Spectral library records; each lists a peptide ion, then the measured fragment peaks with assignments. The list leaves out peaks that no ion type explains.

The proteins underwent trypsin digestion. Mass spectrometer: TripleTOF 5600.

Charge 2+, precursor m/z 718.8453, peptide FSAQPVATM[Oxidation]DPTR
101.073 <1> imm. Q
120.080 <3> imm. F
159.080 <1> int. SA
200.102 <4> int. AQ
207.113 <2> a2
217.098 <5> b2-18
235.109 <10> b2
259.144 <1> y2-17
287.137 <3> int. SAQ
288.135 <8> b3-18
306.144 <1> b3
373.219 <16> y3
406.209 <2> a4
416.192 <1> b4-18
434.205 <16> b4
488.252 <2> y4
531.256 <1> b5
566.275 <1> y10^2
601.790 <1> y11^2
630.326 <2> b6
635.284 <3> y5
701.359 <2> b7
736.333 <4> y6
743.369 <6> y7-64
807.357 <8> y7
842.440 <2> y8-64
906.415 <2> y8
939.489 <12> y9-64
985.481 <2> y9-18
1003.488 <51> y9
1113.534 <4> y10-18
1114.505 <1> y10-17
1131.526 <1> y10
1202.588 <2> y11
1436.681 <100> precursor
Confidence in the match: confident

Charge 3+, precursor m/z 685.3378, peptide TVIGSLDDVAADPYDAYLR
136.073 <6> imm. Y
173.126 <9> a2
201.126 <7> b2
258.105 <7> int. AAD
376.146 <7> int. DPY
449.228 <27> y7^2
522.300 <19> y4
637.336 <11> y5
679.347 <6> precursor-18^3
783.365 <5> b8-18
800.387 <25> y6
801.377 <7> y6 13C
801.410 <8> b8
882.448 <6> b9-18
897.447 <100> y7
900.479 <11> b9
953.483 <6> b10-18
971.508 <8> b10
1012.464 <13> y8
1042.546 <5> b11
1083.508 <9> y9
1154.536 <7> y10
1157.572 <6> b12
Confidence in the match: confident

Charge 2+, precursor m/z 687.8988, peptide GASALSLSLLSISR
201.126 <21> int. LS
216.099 <21> b3
400.215 <41> b5
401.242 <21> int. LSLS
462.263 <60> y4
488.284 <23> y9^2
575.352 <46> y5
757.469 <21> y7-18
775.468 <85> y7
800.434 <21> b9
888.555 <42> y8
958.572 <14> y9-17
975.560 <100> y9
1088.670 <35> y10
Confidence in the match: confident